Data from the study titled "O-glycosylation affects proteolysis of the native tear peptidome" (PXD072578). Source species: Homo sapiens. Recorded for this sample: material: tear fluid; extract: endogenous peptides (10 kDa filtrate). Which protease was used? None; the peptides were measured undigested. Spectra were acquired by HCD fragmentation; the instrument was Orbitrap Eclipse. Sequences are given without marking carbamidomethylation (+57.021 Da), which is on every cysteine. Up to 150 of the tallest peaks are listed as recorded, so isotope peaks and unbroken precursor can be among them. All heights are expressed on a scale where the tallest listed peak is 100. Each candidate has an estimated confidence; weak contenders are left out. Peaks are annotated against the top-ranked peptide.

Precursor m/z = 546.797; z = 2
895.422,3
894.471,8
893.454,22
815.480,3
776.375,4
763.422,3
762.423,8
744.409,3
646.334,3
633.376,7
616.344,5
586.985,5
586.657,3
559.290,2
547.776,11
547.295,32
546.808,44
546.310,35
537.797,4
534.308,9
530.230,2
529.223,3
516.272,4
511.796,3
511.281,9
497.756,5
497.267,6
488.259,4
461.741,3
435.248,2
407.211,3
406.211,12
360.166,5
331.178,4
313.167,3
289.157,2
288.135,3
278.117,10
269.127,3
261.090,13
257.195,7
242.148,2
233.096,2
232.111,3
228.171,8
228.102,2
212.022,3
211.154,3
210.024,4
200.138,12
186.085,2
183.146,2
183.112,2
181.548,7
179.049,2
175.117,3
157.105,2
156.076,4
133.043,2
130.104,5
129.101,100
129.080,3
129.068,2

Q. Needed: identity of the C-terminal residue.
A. V, that is, valine.

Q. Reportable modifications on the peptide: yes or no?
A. No, none to report.

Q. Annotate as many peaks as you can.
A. 278.117 (y_2), 406.211 (y_3), 534.308 (y_4), 633.376 (y_5), 762.423 (y_6), 893.454 (y_7), 511.281 (y_8 2+), 200.138 (b_2), 331.178 (b_3), 559.290 (b_5), 815.480 (b_7), 488.259 (b_8 2+), 616.344 (y_5-NH3), 744.409 (y_6-H2O), 183.112 (b_2-NH3), 313.167 (b_3-H2O), 537.797 (precursor-H2O 2+), 133.043 (C(cam) immonium), 407.211 (y_3 iso1), 763.422 (y_6 iso1)

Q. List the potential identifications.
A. AKMEVKKCV (secure)

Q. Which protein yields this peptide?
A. Secretoglobin family 1D member 1 (SCGB1D1, O95968), residues 58 to 66.

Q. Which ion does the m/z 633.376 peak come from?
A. Peak m/z 633.376 -> y_5: the last 5 residues (VKKCV), charge 1+.

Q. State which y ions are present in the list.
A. y2, y3, y4, y5, y6, y7 and y8.

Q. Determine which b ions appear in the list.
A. b2, b3, b5, b7 and b8.